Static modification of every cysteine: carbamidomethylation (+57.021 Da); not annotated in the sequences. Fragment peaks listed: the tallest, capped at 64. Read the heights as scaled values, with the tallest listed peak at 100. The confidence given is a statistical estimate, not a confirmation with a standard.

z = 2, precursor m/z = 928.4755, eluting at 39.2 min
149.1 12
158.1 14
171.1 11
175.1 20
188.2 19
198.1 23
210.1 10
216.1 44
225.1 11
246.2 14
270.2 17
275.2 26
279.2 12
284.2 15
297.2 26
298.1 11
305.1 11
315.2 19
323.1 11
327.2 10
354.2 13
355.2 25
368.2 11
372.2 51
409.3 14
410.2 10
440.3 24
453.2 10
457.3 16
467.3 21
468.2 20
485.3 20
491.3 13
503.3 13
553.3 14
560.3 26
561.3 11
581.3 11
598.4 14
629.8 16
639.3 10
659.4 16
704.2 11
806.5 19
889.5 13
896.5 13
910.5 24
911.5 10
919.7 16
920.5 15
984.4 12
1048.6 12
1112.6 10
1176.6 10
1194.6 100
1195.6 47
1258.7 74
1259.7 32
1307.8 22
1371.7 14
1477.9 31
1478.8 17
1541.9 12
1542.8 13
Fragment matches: y2 at 275.2 | y4 at 491.3 | y6 at 806.5 | y10 at 1258.7 | y10^2+ at 629.8 | y11 at 1371.7 | y13 at 1541.9 | b2 at 216.1 | b3 at 315.2 | b4 at 372.2 | b5 at 485.3 | b6 at 598.4 | b2-H2O at 198.1 | b3-H2O at 297.2 | b4-H2O at 354.2 | b4-NH3 at 355.2 | b5-H2O at 467.3 | b6-NH3 at 581.3 | a2 at 188.2 | a5 at 457.3 | p-H2O^2+ at 919.7 | y10 13C at 1259.7 | y13 13C at 1542.8
Proposed sequence: NTVGLLPAHM[Oxidation]WETDKK
Estimated probability: 98%
Chemical formula: C82H130N22O25S
Calculated mass: 1854.9298 Da
Bonds covered: 8 of 15
Measured neutral mass: 1854.936 Da

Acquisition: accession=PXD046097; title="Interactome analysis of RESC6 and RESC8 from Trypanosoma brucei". Species: Trypanosoma brucei. Proteolysis: trypsin. How were the spectra acquired? On Orbitrap Fusion Lumos, using HCD. Fragments were measured at unit resolution, so match them within 0.5 m/z.